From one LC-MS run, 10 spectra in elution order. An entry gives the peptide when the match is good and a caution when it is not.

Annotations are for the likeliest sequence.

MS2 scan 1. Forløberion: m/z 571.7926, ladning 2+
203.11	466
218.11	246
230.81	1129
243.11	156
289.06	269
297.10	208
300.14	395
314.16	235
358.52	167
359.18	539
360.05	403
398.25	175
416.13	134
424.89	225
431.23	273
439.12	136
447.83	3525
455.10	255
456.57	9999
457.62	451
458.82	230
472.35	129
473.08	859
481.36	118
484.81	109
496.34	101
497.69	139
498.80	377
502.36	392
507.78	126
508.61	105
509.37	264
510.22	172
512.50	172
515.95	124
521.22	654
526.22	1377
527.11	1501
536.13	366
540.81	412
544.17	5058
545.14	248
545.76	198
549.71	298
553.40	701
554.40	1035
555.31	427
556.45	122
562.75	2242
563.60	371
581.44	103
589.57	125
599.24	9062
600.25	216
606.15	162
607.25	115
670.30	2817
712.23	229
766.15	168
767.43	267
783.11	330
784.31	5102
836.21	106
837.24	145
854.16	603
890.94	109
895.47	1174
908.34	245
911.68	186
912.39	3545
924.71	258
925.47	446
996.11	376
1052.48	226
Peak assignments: 456.57 is y10 2+ | 599.24 is y7 | 784.31 is y9 | 544.17 is b5 | 912.39 is y10 | 670.30 is y8 | 562.75 is precursor-H2O 2+ | 527.11 is b5-NH3 | 526.22 is b5-H2O | 895.47 is y10-NH3 | 230.81 is b2 | 473.08 is b4 | 521.22 is y11 2+ | 854.16 is b9 | 359.18 is b3 | 203.11 is a2 | 925.47 is b10 | 300.14 is y7 2+ | 783.11 is b8 | 431.23 is y5 | 289.06 is y3 | 455.10 is b4-H2O | 545.14 is b5 M+1 | 218.11 is y2 | 908.34 is b10-NH3 | 712.23 is b7 | 600.25 is y7 M+1
Top hit: TEQNAPAAAAAK
Posterior probability: 0.99
Not ruled out: n/a

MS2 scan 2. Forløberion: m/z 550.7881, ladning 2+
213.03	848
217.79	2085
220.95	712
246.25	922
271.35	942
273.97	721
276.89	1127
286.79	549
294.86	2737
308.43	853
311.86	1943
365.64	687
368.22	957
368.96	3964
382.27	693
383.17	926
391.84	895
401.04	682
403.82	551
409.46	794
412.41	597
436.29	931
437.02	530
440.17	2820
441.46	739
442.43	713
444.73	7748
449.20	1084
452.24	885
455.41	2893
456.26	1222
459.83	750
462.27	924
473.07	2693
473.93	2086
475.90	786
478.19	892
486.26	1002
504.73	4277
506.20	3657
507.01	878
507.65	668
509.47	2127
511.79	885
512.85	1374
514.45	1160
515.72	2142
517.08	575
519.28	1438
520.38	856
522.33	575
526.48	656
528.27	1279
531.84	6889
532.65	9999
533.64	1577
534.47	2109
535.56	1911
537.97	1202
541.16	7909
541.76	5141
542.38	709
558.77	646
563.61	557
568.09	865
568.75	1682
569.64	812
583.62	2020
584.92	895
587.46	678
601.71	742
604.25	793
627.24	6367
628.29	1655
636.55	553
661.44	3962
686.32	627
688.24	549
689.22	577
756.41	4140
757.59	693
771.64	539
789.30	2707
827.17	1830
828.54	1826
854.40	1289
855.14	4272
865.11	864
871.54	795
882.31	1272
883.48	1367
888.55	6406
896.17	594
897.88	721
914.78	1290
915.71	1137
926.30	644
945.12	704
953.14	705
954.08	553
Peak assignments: 444.73 is y9 2+ | 888.55 is y9 | 541.76 is precursor-H2O 2+ | 855.14 is b9 | 661.44 is y7 | 440.17 is b4 | 789.30 is y8 | 246.25 is y2 | 213.03 is b2 | 604.25 is y6 | 401.04 is y4-NH3 | 926.30 is b10
Top hit: IVVQGGEGDAR
Posterior probability: 0.98
Not ruled out: n/a

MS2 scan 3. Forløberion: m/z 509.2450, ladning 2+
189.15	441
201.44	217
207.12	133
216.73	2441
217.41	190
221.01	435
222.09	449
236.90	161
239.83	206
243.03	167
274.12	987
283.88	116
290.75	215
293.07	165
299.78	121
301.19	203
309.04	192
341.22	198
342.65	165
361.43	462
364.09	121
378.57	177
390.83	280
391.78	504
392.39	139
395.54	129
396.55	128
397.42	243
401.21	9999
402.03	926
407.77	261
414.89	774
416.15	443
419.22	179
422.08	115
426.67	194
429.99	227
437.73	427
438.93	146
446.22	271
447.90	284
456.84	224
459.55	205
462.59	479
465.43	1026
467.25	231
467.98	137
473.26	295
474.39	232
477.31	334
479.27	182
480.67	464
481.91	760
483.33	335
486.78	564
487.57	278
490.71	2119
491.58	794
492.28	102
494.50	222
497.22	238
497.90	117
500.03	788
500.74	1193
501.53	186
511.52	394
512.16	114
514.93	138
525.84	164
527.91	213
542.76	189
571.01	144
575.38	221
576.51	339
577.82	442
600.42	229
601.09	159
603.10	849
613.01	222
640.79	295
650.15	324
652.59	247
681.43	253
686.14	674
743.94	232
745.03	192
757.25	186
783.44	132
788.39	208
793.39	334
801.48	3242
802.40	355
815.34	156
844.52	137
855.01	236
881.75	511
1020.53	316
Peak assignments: 401.21 is b4 or y7 2+ | 801.48 is y7 | 216.73 is b2 | 274.12 is y2 | 189.15 is a2 | 802.40 is y7 M+1
Top hit: SEPSDLDVR
Posterior probability: 0.65
Not ruled out: n/a

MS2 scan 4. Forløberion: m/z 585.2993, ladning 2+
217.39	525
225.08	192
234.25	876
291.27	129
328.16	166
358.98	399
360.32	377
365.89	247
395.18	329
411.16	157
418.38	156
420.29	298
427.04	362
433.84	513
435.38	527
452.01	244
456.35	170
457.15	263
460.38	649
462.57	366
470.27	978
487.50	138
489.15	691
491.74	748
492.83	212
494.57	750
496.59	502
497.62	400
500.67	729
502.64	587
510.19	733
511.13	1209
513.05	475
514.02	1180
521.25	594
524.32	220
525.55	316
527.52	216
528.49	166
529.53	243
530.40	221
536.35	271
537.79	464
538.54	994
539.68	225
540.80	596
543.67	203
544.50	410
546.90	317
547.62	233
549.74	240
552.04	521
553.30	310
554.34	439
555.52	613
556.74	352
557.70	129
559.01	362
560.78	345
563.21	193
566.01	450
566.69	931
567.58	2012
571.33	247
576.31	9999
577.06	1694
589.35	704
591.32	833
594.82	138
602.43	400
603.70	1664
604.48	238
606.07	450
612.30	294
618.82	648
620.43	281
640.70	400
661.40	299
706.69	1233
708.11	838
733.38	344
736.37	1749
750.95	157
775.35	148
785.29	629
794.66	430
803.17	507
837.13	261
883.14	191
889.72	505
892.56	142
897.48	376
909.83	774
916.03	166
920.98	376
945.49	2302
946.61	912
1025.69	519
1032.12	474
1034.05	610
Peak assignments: 576.31 is precursor-H2O 2+ | 945.49 is y9 | 946.61 is y9 M+1 | 510.19 is b5 | 589.35 is y5 | 460.38 is y4 | 395.18 is b4 | 571.33 is y5-H2O
Top hit: HSGLDAETIAR
Posterior probability: 0.99
Not ruled out: n/a

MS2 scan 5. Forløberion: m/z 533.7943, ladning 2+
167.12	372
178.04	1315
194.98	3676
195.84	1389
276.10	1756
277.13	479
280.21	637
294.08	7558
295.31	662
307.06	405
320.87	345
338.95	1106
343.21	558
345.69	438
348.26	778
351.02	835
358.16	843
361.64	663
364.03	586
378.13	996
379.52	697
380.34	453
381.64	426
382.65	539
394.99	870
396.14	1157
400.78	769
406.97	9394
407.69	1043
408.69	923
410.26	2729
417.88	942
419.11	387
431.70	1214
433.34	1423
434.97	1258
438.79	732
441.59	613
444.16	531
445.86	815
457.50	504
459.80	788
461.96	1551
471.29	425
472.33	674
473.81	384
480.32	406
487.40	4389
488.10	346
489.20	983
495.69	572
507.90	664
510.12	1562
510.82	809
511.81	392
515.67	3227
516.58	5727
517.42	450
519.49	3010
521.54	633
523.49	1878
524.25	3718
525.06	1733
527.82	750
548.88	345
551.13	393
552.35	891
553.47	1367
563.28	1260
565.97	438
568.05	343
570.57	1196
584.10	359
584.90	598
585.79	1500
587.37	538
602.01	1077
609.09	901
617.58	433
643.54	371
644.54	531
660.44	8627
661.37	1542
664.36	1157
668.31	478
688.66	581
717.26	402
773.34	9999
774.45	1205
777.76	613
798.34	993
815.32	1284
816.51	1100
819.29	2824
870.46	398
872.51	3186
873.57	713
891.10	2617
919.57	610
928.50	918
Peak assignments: 773.34 is y6 | 406.97 is b4 | 660.44 is y5 | 294.08 is b3 | 194.98 is b2 | 872.51 is y7 | 276.10 is b3-H2O | 461.96 is y3 | 661.37 is y5 M+1 | 563.28 is y4 | 774.45 is y6 M+1 | 873.57 is y7 M+1 | 587.37 is b6-H2O | 444.16 is y3-H2O | 167.12 is a2
Top hit: GHVIPTC[Propionamide]LR
Posterior probability: 0.99
Not ruled out: n/a

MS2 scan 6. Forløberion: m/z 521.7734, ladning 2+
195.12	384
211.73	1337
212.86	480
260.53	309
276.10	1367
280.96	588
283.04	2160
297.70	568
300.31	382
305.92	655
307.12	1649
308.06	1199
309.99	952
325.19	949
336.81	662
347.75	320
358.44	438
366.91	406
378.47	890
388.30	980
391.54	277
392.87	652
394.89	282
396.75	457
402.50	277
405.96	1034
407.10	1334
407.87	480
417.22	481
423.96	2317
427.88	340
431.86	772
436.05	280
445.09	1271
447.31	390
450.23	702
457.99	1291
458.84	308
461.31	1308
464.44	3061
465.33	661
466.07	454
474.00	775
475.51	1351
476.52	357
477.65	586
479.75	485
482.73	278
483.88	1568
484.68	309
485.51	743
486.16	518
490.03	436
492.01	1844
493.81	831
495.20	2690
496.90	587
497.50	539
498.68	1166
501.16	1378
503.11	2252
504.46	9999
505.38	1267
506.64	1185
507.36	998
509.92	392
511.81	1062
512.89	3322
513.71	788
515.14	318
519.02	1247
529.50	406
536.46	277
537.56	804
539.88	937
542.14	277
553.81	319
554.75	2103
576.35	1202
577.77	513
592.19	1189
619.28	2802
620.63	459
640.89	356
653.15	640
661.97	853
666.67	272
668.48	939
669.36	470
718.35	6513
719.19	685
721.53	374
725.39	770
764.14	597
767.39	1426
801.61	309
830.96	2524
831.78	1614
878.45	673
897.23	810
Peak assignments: 504.46 is y4 | 718.35 is y6 | 512.89 is precursor-H2O 2+ | 464.44 is y8 2+ | 619.28 is y5 | 307.12 is b3-H2O | 767.39 is b7 | 276.10 is y2 | 505.38 is y4 M+1 | 325.19 is b3 | 719.19 is y6 M+1 | 878.45 is b8-H2O | 195.12 is b2-NH3
Top hit: NPLVDLDEK
Posterior probability: 0.99
Not ruled out: n/a

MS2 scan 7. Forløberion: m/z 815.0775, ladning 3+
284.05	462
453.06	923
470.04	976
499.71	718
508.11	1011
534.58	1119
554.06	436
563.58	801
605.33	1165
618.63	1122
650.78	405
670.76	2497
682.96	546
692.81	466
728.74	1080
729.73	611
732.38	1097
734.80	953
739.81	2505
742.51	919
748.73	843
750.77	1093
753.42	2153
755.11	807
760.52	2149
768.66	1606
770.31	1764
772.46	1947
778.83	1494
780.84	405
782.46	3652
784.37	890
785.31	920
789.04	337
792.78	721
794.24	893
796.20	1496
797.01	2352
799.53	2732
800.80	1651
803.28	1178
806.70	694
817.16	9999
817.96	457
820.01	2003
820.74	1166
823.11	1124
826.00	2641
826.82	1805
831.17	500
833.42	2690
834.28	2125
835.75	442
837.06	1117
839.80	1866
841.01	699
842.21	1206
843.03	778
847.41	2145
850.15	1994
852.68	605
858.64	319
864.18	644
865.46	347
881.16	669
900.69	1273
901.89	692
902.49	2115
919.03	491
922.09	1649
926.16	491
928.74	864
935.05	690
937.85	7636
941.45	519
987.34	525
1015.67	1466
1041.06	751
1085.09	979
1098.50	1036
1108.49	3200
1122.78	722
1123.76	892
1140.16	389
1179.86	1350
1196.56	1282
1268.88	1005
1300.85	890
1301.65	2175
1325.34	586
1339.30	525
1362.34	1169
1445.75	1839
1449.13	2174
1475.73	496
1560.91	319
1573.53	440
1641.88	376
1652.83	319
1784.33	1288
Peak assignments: 937.85 is y17 2+ | 1108.49 is y20 2+ or b10-H2O | 902.49 is y16 2+ | 1445.75 is y13 | 1015.67 is y10 | 605.33 is y6 | 1098.50 is b20 2+ or a10 | 987.34 is y18 2+ | 780.84 is y14 2+ | 1140.16 is b21-H2O 2+ | 865.46 is b8-H2O | 1560.91 is y14
Top hit: QVELVAQDDQC[Propionamide]KPELATNAATK
Posterior probability: 0.99
Not ruled out: n/a

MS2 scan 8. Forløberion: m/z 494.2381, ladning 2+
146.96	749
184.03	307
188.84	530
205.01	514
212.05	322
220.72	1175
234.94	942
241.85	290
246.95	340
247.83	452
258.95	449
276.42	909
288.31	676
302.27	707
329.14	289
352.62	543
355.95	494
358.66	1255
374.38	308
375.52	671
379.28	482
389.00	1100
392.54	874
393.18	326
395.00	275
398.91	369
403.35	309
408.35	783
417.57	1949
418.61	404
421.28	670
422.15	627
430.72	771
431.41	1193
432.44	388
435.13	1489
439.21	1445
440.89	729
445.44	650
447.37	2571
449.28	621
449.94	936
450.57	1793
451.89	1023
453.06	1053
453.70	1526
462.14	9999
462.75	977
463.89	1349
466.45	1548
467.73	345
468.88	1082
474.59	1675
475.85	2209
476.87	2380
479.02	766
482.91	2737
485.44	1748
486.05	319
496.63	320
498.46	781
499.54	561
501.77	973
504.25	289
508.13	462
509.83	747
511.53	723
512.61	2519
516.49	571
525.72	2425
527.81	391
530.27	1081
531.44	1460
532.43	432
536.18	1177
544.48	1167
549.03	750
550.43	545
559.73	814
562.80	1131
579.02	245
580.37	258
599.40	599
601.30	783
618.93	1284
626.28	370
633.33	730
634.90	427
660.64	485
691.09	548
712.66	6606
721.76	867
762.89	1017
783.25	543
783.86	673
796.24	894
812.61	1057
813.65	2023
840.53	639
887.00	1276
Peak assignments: 712.66 is y5 | 813.65 is b7 | 485.44 is precursor-H2O 2+ | 439.21 is b4 | 276.42 is b3 | 392.54 is y6 2+ | 288.31 is y2 | 421.28 is b4-H2O | 840.53 is y7
Top hit: M[Oxidation]GAYNFLR
Posterior probability: 0.99
Not ruled out: n/a

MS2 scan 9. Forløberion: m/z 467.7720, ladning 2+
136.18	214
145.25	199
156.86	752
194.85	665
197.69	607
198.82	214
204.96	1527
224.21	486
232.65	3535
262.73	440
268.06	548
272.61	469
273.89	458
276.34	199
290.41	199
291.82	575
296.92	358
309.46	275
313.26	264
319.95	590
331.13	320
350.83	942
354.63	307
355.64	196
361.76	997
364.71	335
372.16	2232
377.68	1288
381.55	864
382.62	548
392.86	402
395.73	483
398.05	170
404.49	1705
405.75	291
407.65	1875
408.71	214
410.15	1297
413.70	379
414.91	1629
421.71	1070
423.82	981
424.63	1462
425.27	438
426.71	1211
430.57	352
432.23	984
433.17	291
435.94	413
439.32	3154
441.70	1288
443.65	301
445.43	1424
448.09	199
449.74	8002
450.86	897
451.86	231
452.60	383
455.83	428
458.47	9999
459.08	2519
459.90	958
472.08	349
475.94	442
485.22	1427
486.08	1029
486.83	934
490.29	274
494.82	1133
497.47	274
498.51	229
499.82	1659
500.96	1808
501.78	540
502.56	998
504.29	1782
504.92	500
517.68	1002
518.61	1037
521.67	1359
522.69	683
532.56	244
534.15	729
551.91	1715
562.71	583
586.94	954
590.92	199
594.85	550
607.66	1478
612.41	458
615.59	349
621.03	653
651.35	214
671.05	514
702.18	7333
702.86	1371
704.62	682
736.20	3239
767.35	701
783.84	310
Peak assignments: 458.47 is precursor-H2O 2+ | 702.18 is y6 | 232.65 is b2 | 414.91 is b4-H2O | 204.96 is a2 | 534.15 is b5 | 319.95 is b3
Top hit: TMSITLIR
Posterior probability: 0.80
Not ruled out: n/a

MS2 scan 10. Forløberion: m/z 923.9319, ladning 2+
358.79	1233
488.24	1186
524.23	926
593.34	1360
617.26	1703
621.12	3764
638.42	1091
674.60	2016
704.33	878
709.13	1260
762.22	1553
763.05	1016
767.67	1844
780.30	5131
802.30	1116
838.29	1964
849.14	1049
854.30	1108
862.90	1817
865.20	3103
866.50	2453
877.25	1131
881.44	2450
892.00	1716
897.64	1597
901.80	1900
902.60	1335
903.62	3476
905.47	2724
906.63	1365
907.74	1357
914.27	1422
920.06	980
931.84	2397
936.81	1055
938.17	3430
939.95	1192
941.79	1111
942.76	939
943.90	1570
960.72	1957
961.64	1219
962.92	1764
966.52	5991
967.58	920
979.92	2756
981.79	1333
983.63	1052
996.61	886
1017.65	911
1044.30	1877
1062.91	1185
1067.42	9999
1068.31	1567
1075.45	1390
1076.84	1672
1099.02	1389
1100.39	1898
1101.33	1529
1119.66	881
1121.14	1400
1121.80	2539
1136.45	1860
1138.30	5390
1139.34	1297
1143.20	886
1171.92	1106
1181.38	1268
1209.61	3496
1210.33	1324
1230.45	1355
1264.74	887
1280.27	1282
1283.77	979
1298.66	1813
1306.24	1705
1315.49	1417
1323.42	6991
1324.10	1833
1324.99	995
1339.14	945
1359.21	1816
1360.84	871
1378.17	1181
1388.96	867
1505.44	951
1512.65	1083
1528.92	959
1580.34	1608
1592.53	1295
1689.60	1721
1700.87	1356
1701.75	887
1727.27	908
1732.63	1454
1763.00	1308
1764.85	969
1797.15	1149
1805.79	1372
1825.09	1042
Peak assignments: 1067.42 is y9 or b11 | 1323.42 is y12 | 966.52 is y8 | 1138.30 is y10 | 780.30 is y6 or b8 | 621.12 is b6-NH3 | 1209.61 is y11 | 938.17 is b10 | 866.50 is y16 2+ | 881.44 is b9 | 617.26 is y5 | 1700.87 is b16 | 1230.45 is b12 | 1139.34 is y10 M+1 | 709.13 is b7 | 488.24 is y4 | 638.42 is b6 | 524.23 is b5 | 967.58 is y8 M+1 | 1701.75 is b16 M+1
Top hit: DGFGFNAATGEYEDLIK
Posterior probability: 0.90
Not ruled out: n/a

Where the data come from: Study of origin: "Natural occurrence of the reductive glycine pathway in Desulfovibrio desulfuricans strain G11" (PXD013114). Origin (species): Desulfovibrio falkowii. Conditions of this sample: strain: G11 (DSM 7057); material: cells; medium: heterotrophic (acetate/H2/CO2/sulphate); time: late exponential phase. Proteins were proteolysed with trypsin. Setup: LTQ Orbitrap, CID. Low-resolution MS/MS; allow 0.5 m/z on fragment masses.